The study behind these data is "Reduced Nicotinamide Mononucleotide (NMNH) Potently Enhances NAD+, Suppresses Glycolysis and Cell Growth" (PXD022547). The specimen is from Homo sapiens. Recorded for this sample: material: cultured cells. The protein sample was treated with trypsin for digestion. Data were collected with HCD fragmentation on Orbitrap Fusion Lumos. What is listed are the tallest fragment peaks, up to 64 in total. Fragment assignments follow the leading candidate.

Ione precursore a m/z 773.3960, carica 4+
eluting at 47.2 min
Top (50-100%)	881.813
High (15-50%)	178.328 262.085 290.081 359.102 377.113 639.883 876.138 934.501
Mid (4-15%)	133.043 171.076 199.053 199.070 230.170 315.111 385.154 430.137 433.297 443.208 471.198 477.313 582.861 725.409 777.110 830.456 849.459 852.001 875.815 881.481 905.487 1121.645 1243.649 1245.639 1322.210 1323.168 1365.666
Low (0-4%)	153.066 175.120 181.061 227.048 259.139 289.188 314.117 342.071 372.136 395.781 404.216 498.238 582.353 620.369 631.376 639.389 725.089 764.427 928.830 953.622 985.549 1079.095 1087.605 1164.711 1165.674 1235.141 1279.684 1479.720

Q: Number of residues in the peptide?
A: Peptide length = 23 residues.

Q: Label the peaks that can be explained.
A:
* 133.04 = a1
* 230.17 = cleaved tag
* 262.09 = a2
* 290.08 = b2
* 315.11 = int PGC[+57.0215]
* 359.10 = b3-H2O
* 372.14 = int PGC[+57.0215]G
* 377.11 = b3
* 395.78 = y3++
* 430.14 = b4-H2O
* 433.30 = y2
* 477.31 = y4++
* 582.86 = y6++
* 620.37 = y12+++
* 639.88 = y7++
* 777.11 = y16+++
* 830.46 = y17+++
* 849.46 = y18+++
* 852.00 = y11++
* 881.81 = y19+++
* 905.49 = y20+++
* 934.50 = y21+++
* 953.62 = y4
* 1164.71 = y6
* 1322.21 = y19++

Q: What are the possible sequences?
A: C[+57.0215]ESAPGC[+57.0215]GVWQRPVIDNPNYK[+229.1629]GK[+229.1629]
Reliability: 99%

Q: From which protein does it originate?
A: Calnexin (CANX, P27824), residues 360 to 382.

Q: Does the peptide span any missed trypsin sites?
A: Cleavage was missed after K21, for a total of 1.

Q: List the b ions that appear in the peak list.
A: b2 and b3.

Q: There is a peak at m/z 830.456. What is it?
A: You are looking at y17+++ at m/z 830.456, which corresponds to the last 17 residues (CGVWQRPVIDNPNYKGK), charge 3+.